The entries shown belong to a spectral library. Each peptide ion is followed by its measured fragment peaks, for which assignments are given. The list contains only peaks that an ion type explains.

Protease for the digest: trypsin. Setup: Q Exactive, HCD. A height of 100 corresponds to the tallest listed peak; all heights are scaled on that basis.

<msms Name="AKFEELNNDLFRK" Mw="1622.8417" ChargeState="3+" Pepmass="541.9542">
<x>120.0810 129.1023 130.0869 147.1128 183.1128 200.1393 347.2082 406.1603 450.2830 563.3672 605.2918 678.3940 792.4359 889.4555 906.4775 1019.5641 1148.5985</x>
<rel>44 100 5 5 5 9 3 8 10 13 3 7 6 4 8 4 3</rel>
<ion>"immonium F" "y1-H2O" "y1-NH3" "y1" "b2-NH3" "b2" "b3" "FEE internal" "y3" "y4" "b5" "y5" "y6" "y7-NH3" "y7" "y8" "y9"</ion>
</msms>
Conf.: confident, 99%

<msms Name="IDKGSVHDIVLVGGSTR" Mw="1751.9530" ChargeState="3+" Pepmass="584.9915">
<x>158.0922 175.1190 201.1229 226.1183 229.1174 244.1281 420.2202 426.7132 477.2408 689.3943 737.3940 788.4634 852.4195 901.5519 1016.5741</x>
<rel>18 81 38 29 27 16 13 77 100 79 15 45 24 19 15</rel>
<ion>"y1-NH3" "y1" "a2" "GSV-H2O internal" "b2" "GSV internal" "y4" "b8 2+" "y5" "y7" "b7" "y8" "b8" "y9" "y10"</ion>
</msms>
Conf.: confident, 99%

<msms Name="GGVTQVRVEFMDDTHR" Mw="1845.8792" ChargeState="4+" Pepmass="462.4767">
<x>120.0809 158.0924 175.1189 186.1235 207.1145 312.1779 413.2256 484.2909 485.2843 528.2521 643.2770 702.8383 774.3149</x>
<rel>97 17 100 14 9 17 41 10 17 31 41 15 13</rel>
<ion>"immonium F" "y1-NH3" "y1" "a3" "y3 2+" "y2" "y3" "VRVE internal" "TQVR internal" "y4" "y5" "y11 2+" "y6"</ion>
</msms>
Conf.: confident, 99%

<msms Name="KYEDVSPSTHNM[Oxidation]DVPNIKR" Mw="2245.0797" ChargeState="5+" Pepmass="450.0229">
<x>136.0758 157.0967 169.0961 175.1187 184.1085 185.0924 187.1078 212.1028 239.1127 264.1721 292.1665 305.6884 314.2013 403.1996 408.1378 416.2974 421.2066 423.2000 513.3138 518.2304 530.3412 536.2333 607.3073 610.3674 627.3931 635.3027 726.4626 841.4846</x>
<rel>21 13 7 36 5 9 8 16 5 4 4 5 26 8 8 11 11 5 7 22 20 43 9 11 100 28 8 5</rel>
<ion>"immonium Y" "SP-CO internal" "VS-H2O internal" "y1" "PN-CO internal" "SP internal" "VS internal" "PN internal" "TH internal" "a2" "b2" "y5-NH3 2+" "y5 2+" "b3-H2O" "YED internal" "y3" "b3" "PSTH internal" "y4-NH3" "b4-H2O" "y4" "b4" "a5" "y5-NH3" "y5" "b5" "y6" "y7"</ion>
</msms>
Conf.: confident, 98%